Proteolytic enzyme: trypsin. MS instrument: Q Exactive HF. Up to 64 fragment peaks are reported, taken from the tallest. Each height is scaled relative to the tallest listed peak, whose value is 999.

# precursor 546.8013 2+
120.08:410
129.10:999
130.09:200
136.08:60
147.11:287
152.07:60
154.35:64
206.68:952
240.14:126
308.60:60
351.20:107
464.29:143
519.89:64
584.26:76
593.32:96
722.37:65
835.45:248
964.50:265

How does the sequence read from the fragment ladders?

The uncharged mass of the precursor at m/z 546.8013 (2+) is 1091.588 Da.

y series | from C-terminus | start H2O + H+ (19.018):
y1 147.11: +128.09 = K
y3 351.20: +204.09 = possibly F + G (order not shown)
y4 464.29: +113.09 = L/I
y5 593.32: +129.03 = E
y6 722.37: +129.05 = E
y7 835.45: +113.08 = L/I
y8 964.50: +129.05 = E
Spacing between the final y ion and MH+: 128.10 = K

Partial sequence: KELEEL[gap 204.09]K. Leu and Ile weigh the same, so both are written L.

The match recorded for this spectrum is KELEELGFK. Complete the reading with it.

204.09: GF, 204.090 by calculation
Its calculated mass is 1091.586 Da, and the precursor gives 1091.588.

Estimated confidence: 99%
Peaks accounted for:
F immonium 120.08
y_1-H2O 129.10
y_1-NH3 130.09
y_1 147.11
b_2-H2O 240.14
y_3 351.20
y_4 464.29
y_5 593.32
y_6 722.37
y_7 835.45
y_8 964.50